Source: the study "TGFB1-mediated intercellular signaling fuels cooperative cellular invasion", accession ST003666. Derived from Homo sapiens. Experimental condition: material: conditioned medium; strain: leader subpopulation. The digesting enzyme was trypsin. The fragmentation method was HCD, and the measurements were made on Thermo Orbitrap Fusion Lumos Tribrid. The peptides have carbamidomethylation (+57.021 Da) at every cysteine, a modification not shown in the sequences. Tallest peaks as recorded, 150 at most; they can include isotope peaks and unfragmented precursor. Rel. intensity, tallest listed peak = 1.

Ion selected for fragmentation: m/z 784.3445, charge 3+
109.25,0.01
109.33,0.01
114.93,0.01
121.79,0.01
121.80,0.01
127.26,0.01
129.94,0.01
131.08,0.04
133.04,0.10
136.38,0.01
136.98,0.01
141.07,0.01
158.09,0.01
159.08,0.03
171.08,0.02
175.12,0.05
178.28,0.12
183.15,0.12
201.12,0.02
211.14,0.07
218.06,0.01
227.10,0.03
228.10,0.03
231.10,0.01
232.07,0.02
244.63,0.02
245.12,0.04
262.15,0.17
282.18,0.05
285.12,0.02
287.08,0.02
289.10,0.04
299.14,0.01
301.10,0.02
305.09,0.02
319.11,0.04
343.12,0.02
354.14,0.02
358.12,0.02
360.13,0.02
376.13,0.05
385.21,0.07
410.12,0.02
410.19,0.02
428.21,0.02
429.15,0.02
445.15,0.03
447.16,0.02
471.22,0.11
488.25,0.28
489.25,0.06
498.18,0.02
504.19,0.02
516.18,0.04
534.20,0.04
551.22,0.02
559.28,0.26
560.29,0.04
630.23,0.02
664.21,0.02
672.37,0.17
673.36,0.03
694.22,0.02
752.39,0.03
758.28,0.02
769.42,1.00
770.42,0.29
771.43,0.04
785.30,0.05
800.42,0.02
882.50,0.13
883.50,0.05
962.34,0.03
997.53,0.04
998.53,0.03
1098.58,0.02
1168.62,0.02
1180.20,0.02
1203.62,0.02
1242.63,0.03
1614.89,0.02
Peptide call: SACGSACQGTEGSTDLPLAPESR
How sure: very strong
Modifications: only the fixed ones
Precursor error: -2.1 ppm
Share of listed intensity explained: 82%
Protein's organism: Homo sapiens
Precursor neutral mass: 2350.012 Da
Peptide ends: one end was not made by the enzyme
Assigned peaks: 131.08 -> a2 | 133.04 -> immonium C(cam) | 141.07 -> b2-H2O | 158.09 -> y1-NH3 | 159.08 -> b2 | 175.12 -> y1 | 183.15 -> int. LP-CO | 211.14 -> int. LP | 218.06 -> int. CG | 227.10 -> int. PE | 231.10 -> int. TE | 232.07 -> int. AC | 244.63 -> y4++ | 245.12 -> y2-NH3 | 262.15 -> y2 | 282.18 -> int. PLA | 287.08 -> int. CGS-H2O | 289.10 -> int. CQ | 301.10 -> b3-H2O | 305.09 -> int. CGS | 319.11 -> b3 | 358.12 -> b4-H2O | 360.13 -> int. ACQ | 376.13 -> b4 | 385.21 -> y7++ | 445.15 -> b5-H2O | 471.22 -> y4-NH3 | 488.25 -> y4 | 489.25 -> y4 M+1 | 516.18 -> b6-H2O | 534.20 -> b6 | 559.28 -> y5 | 560.29 -> y5 M+1 | 672.37 -> y6 | 694.22 -> b7 | 752.39 -> y7-NH3 | 769.42 -> y7 | 770.42 -> y7 M+1 | 771.43 -> y7 M+2 | 882.50 -> y8 | 962.34 -> b10-H2O | 997.53 -> y9 | 998.53 -> y9 M+1 | 1098.58 -> y10 | 1242.63 -> y12